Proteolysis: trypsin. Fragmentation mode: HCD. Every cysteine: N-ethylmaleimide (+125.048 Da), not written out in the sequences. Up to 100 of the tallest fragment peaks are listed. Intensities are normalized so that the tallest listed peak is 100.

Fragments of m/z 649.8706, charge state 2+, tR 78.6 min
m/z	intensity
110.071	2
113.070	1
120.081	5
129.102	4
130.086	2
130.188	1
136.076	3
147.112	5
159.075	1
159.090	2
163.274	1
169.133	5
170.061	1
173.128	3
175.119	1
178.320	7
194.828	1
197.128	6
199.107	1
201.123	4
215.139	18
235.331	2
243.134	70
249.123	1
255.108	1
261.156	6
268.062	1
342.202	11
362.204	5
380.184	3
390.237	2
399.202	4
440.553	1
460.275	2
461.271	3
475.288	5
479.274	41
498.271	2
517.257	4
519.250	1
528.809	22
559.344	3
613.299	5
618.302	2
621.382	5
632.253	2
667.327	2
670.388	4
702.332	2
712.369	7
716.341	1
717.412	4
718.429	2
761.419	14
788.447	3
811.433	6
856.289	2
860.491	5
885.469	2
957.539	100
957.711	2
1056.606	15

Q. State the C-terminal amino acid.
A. Lysine, symbol K.

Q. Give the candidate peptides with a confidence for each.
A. LEVPVW(+15.99)VDVVK - high

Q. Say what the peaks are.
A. 957.539 = y8 | 243.134 = b2 | 479.274 = y8(2+) | 528.809 = y9(2+) | 215.139 = a2 | 1056.606 = y9 | 761.419 = y6 | 342.202 = b3 | 712.369 = internal PVW(+15.99)VDV | 197.128 = internal VP | 169.133 = internal VP-CO | 613.299 = internal PVW(+15.99)VD | 860.491 = y7 | 147.112 = y1 | 129.102 = y1-H2O | 399.202 = internal PVW(+15.99) | 559.344 = y5 | 130.086 = y1-NH3 | 460.275 = y4 | 498.271 = internal VPVW(+15.99) | 159.090 = W immonium

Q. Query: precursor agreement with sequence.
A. Computed m/z 649.8714, giving -1.2 ppm error.